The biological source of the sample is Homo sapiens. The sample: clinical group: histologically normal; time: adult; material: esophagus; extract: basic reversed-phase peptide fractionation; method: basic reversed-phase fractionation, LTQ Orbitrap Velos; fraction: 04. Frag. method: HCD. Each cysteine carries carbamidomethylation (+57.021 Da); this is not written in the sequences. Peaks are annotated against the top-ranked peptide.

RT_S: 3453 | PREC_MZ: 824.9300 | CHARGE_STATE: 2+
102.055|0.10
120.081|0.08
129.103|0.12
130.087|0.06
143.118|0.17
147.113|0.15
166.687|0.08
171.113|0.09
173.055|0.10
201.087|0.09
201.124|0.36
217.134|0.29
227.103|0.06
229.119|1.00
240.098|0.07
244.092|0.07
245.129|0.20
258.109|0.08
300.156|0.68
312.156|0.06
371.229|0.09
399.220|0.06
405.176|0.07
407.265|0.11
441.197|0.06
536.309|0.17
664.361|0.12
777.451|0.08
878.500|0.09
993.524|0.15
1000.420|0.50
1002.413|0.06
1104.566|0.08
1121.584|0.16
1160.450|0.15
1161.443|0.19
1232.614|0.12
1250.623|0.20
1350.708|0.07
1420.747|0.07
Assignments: 147.113 y(1)+, 407.265 y(3)+, 536.309 y(4)+, 664.361 y(5)+, 777.451 y(6)+, 878.500 y(7)+, 993.524 y(8)+, 1121.584 y(9)+, 1250.623 y(10)+, 1420.747 y(12)+, 229.119 b(2)+, 300.156 b(3)+, 399.220 b(4)+, 129.103 y(1)-H2O+, 130.087 y(1)-NH3+, 1104.566 y(9)-NH3+, 1232.614 y(10)-H2O+, 201.124 a(2)+, 371.229 a(4)+, 143.118 AV-CO internal, 171.113 AV internal, 201.087 EA internal, 240.098 EQ-H2O internal, 244.092 QN(+0.98) internal, 258.109 EQ internal, 405.176 QEF internal, 102.055 imm E, 120.081 imm F
Peptide call: VEAVEQN(+0.98)TLQEFLK
ID confidence: 0.99
Formula: C73H117N17O26 | Mass error: +6.0 ppm | Cleavages seen: 11 of 13 | Source protein: SH3 domain-binding glutamic acid-rich-like protein 3 (SH3BGRL3, Q9H299) | Residues: 78-91 | Species: Homo sapiens | Precursor neutral mass: 1647.845 Da | Order not fixed by the main ion series: V1-E2, F12-L13